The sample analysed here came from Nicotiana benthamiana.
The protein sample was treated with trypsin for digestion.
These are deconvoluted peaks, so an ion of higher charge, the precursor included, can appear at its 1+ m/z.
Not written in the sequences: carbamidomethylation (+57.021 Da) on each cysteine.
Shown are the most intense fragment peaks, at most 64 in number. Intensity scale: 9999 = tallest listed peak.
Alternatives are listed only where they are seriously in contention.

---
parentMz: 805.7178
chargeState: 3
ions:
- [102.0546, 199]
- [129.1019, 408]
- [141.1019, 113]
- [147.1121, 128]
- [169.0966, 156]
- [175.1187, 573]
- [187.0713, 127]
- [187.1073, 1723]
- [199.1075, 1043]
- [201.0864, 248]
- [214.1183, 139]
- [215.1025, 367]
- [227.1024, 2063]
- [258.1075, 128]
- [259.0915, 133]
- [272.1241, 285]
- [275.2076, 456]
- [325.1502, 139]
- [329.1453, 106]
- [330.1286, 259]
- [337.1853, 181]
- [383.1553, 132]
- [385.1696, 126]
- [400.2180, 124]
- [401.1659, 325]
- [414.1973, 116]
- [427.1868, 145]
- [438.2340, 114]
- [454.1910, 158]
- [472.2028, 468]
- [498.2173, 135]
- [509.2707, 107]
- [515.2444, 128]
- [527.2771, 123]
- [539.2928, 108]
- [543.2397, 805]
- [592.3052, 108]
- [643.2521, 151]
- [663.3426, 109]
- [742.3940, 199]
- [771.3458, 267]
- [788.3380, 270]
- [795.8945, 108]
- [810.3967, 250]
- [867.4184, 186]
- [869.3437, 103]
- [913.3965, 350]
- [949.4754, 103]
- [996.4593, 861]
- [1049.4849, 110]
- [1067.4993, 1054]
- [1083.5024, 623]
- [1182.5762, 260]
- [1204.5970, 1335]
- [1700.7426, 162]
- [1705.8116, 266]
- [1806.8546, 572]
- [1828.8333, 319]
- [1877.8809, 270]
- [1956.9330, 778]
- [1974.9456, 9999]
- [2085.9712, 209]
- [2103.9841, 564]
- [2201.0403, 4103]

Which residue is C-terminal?
Lysine (K)

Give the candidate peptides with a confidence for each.
DVPEPATDEEKPSASLTEEDKK [almost certain]

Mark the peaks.
147.1121 y1 +K, 275.2076 y2 +K, 949.4754 y8, 1204.5970 y11 +PSA, 795.8945 y14^2 +EEK, 1705.8116 y15 +D, 1806.8546 y16 +T, 1877.8809 y17 +A, 1974.9456 y18 +P, 2103.9841 y19 +E, 2201.0403 y20 +P, 215.1025 b2 +DV, 129.1019 y1-18, 1956.9330 y18-18, 2085.9712 y19-18, 187.1073 a2, 141.1019 int(PA-28), 169.0966 int(PA), 199.1075 int(PE-28), 227.1024 int(PE), 259.0915 int(EE), 385.1696 int(PATD), 643.2521 int(PATDEE), 102.0546 immonium E

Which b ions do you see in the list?
b2.